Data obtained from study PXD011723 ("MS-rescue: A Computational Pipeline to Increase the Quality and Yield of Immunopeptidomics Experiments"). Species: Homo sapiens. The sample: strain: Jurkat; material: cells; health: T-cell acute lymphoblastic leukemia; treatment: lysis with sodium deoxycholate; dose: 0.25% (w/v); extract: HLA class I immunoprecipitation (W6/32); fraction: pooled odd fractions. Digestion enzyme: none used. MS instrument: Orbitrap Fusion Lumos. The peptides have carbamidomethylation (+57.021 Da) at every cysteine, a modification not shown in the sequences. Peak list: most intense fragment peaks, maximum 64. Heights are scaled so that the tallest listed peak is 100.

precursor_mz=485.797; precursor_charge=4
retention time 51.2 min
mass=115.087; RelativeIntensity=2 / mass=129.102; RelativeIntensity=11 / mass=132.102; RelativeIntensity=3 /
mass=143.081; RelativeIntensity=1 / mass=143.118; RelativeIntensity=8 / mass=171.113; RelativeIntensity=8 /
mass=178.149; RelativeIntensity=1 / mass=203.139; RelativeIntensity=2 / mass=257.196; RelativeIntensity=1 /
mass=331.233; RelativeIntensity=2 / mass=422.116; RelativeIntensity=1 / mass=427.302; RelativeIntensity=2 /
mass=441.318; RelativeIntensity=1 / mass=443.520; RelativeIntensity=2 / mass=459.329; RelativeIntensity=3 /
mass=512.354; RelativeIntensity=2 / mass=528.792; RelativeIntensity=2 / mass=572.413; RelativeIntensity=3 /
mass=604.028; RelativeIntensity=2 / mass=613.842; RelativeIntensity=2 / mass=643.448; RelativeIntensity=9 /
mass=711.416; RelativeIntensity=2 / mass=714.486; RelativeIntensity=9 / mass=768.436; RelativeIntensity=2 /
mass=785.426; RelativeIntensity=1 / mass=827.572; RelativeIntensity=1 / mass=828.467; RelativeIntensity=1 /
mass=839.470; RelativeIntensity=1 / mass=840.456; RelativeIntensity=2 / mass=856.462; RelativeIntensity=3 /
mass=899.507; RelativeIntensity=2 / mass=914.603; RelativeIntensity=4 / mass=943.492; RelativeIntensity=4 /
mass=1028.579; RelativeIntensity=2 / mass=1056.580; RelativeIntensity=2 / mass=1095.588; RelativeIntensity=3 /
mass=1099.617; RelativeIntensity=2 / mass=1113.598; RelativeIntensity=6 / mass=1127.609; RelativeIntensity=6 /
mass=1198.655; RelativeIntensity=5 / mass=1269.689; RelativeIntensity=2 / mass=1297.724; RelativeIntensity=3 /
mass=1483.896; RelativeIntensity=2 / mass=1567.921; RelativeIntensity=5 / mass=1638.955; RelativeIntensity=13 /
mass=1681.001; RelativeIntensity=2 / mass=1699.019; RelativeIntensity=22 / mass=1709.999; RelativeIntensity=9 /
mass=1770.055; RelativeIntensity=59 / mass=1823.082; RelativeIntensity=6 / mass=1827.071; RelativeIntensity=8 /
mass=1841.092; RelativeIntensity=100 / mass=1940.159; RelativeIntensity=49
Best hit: VAASKERNGLSLAALKKAL
How sure: 0.99
Molecular formula: C85H154N26O25; Theoretical neutral mass: 1939.1578 Da; Backbone bonds with an ion: 14 of 18; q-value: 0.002; Source protein: Histone H1.5 (H1-5, P16401); Location: 51-69; Organism: Homo sapiens; Neutral mass: 1939.159 Da
Ion assignments: 115.087 int AA-CO; 132.102 y(1); 143.081 int AA; 143.118 a(2); 171.113 b(2); 203.139 y(2); 257.196 int KK; 331.233 y(3); 441.318 y(4)-H2O; 459.329 y(4); 572.413 y(5); 613.842 b(12)^2; 643.448 y(6); 714.486 y(7); 827.572 y(8); 828.467 a(8); 856.462 b(8); 914.603 y(9); 1095.588 b(11)-H2O; 1113.598 b(11); 1297.724 b(13); 1483.896 y(14); 1681.001 y(16)-H2O; 1699.019 y(16); 1770.055 y(17); 1823.082 y(18)-H2O; 1841.092 y(18); 1940.159 precursor